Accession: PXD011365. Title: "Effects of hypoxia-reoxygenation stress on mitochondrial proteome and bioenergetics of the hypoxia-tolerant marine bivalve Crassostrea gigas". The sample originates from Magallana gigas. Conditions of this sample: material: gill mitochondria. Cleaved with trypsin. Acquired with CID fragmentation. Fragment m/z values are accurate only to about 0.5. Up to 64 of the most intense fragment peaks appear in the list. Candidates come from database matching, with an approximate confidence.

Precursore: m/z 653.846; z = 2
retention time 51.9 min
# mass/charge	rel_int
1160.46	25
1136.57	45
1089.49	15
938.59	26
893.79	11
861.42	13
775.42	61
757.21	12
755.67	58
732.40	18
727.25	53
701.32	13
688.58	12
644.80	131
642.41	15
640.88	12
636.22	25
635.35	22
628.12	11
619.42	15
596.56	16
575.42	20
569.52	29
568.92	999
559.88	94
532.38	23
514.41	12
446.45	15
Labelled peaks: 575.42 -> y5, 775.42 -> y7 +SL, 938.59 -> y8 +Y, 1136.57 -> y10 +PT, 568.92 -> y10²⁺, 532.38 -> b5, 732.40 -> b7 +SL, 1160.46 -> b11, 559.88 -> y10-H2O²⁺, 644.80 -> p-H2O²⁺
Top candidate: GLPTYSLEEVAK
Probability correct: 0.99
Other possibilities: none in contention
Monoisotopic mass: 1305.6816 Da | Matched intensity: 80% | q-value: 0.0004 | Observed mass: 1305.677 Da | Residues whose order the peaks leave open: G1-L2, P3-T4, S6-L7, E8-A11